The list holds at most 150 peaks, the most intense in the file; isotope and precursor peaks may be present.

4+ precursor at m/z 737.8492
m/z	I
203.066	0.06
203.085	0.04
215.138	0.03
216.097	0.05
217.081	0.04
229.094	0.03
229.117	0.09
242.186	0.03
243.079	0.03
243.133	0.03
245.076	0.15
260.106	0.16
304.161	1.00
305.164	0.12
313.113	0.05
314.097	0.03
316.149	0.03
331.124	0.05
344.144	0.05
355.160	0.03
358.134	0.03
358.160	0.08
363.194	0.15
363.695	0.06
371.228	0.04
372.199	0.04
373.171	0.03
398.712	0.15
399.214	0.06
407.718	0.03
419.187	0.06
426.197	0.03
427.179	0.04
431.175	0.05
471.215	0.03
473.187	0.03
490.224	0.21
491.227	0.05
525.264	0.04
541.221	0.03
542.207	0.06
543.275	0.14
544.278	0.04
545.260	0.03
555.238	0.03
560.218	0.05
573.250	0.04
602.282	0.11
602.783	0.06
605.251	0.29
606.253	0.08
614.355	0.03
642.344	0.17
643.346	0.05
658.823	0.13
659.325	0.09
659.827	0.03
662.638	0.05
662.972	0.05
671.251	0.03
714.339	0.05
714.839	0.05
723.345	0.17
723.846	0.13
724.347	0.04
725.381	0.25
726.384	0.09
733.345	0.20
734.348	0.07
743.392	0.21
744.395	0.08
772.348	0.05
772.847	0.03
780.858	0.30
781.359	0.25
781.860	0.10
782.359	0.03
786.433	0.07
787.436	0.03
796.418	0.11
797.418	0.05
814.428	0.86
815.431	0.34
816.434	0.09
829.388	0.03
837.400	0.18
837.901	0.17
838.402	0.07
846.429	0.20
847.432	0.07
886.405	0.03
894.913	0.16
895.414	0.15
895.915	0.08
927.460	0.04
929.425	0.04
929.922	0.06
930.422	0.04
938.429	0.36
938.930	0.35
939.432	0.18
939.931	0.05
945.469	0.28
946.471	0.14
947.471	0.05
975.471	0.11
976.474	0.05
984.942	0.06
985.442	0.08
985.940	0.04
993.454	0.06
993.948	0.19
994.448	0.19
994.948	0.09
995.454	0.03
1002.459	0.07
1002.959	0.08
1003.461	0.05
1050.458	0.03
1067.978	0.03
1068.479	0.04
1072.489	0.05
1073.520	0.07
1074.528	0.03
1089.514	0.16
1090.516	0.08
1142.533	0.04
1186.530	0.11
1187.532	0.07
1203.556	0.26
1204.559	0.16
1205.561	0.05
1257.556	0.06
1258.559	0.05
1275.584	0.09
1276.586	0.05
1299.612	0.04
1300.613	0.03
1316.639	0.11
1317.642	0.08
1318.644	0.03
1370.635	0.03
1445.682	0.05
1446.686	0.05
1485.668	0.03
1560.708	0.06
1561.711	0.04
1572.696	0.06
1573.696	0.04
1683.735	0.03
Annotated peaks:
int(SD) 203.066
int(AM) 203.085
int(LE-28) 215.138
int(QS) 216.097
int(DE-28) 217.081
int(NN) 229.094
int(DL) 229.117
b2 242.186
int(LE) 243.133
int(DE) 245.076
int(MQ) 260.106
y2 304.161
y2 iso1 305.164
int(QSD-18) 313.113
int(DVT) 316.149
int(QSD) 331.124
int(DLD) 344.144
int(NNE) 358.134
int(LDE) 358.160
b7-18(2+) 363.194
b7-18(2+) iso1 363.695
b3 371.228
b7(2+) 372.199
int(GDVT) 373.171
b8-18(2+) 398.712
b8-18(2+) iso1 399.214
b8(2+) 407.718
y3 419.187
int(SDLD) 431.175
int(ELNN) 471.215
int(DLDE) 473.187
y4 490.224
y4 iso1 491.227
b5-18 525.264
b5 543.275
b5 iso1 544.278
y9(2+) 545.260
y10(2+) 602.282
y10(2+) iso1 602.783
y5 605.251
y5 iso1 606.253
b6 642.344
b6 iso1 643.346
y11(2+) 658.823
y11(2+) iso1 659.325
y11(2+) iso2 659.827
y12-18(2+) 714.339
y12-18(2+) iso1 714.839
y12(2+) 723.345
y12(2+) iso1 723.846
y12(2+) iso2 724.347
b7-18 725.381
b7-18 iso1 726.384
y6 733.345
y6 iso1 734.348
b7 743.392
b7 iso1 744.395
y13-17(2+) 772.348
y13-17(2+) iso1 772.847
y13(2+) 780.858
y13(2+) iso1 781.359
y13(2+) iso2 781.860
y13(2+) iso3 782.359
a8 786.433
a8 iso1 787.436
b8-18 796.418
b8-18 iso1 797.418
b8 814.428
b8 iso1 815.431
b8 iso2 816.434
y14(2+) 837.400
y14(2+) iso1 837.901
y14(2+) iso2 838.402
y7 846.429
y7 iso1 847.432
y15-17(2+) 886.405
y15(2+) 894.913
y15(2+) iso1 895.414
y15(2+) iso2 895.915
b9-18 927.460
y16-18(2+) 929.425
y16-17(2+) 929.922
y16-17(2+) iso1 930.422
y16(2+) 938.429
y16(2+) iso1 938.930
y16(2+) iso2 939.432
y16(2+) iso3 939.931
b9 945.469
b9 iso1 946.471
b9 iso2 947.471
y8 975.471
y8 iso1 976.474
y17-18(2+) 993.454
y17-17(2+) 993.948
y17-17(2+) iso1 994.448
y17-17(2+) iso2 994.948
y17-17(2+) iso3 995.454
y17(2+) 1002.459
y17(2+) iso1 1002.959
y17(2+) iso2 1003.461
y18(2+) 1067.978
y18(2+) iso1 1068.479
y9-17 1072.489
b10 1073.520
b10 iso1 1074.528
y9 1089.514
y9 iso1 1090.516
y10-17 1186.530
y10-17 iso1 1187.532
y10 1203.556
y10 iso1 1204.559
y10 iso2 1205.561
b12 1275.584
b12 iso1 1276.586
y11-17 1299.612
y11-17 iso1 1300.613
y11 1316.639
y11 iso1 1317.642
y11 iso2 1318.644
y12 1445.682
y12 iso1 1446.686
y13 1560.708
y13 iso1 1561.711
Rank 1: KLEGDVTAMQSDLDELNNELKDADER, probability 99%
Modifications: none
Monoisotopic mass: 2947.3717 Da
Mass error: -1.3 ppm
Bonds covered: 22 of 25
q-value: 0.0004

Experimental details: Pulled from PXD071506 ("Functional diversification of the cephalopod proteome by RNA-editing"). Organisms in this study: Homo sapiens and Doryteuthis pealeii. The peptides result from digestion with trypsin. The peptide ions were fragmented by HCD; the mass spectrometer was Orbitrap Exploris 480.